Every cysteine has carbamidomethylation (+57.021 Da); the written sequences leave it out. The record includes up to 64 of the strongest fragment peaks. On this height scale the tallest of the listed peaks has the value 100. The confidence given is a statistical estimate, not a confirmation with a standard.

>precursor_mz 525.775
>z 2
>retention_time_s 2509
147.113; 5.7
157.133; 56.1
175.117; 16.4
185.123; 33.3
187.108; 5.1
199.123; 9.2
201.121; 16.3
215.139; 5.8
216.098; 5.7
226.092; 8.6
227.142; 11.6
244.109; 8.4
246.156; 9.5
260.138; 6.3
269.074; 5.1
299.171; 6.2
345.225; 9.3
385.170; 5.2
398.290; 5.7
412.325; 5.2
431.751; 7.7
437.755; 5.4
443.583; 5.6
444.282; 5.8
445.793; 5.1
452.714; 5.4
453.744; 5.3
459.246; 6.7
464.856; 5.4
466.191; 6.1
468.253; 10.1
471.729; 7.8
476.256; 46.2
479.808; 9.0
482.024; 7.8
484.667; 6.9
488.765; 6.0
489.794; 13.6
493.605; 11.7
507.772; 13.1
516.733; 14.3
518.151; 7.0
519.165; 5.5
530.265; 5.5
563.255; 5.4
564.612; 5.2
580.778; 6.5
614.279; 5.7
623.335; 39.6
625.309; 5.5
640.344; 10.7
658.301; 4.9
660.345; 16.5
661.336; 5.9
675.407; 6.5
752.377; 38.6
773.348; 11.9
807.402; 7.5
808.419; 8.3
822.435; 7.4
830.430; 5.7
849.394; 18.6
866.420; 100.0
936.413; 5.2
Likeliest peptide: ALNEFMVAR
Conf.: almost certain, 99%
Calculated mass: 1049.5328 Da
Bonds covered: 6 of 8
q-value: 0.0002
Protein match: AMP deaminase (TGME49_234280, S8F041)
Position in protein: 620-628
Species: Toxoplasma gondii
Observed mass: 1049.535 Da
Labelled peaks:
175.12 → y1 +R
246.16 → y2 +A
345.23 → y3 +V
623.34 → y5 +FM
752.38 → y6 +E
866.42 → y7 +N
299.17 → b3 +ALN
849.39 → y7-NH3
157.13 → a2

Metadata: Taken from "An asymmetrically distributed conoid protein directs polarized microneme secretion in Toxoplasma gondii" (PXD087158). The biological material was derived from Toxoplasma gondii ME49. Conditions of this sample: extract: streptavidin enrichment of biotinylated proteins, in-gel tryptic digest. The digest was prepared with trypsin.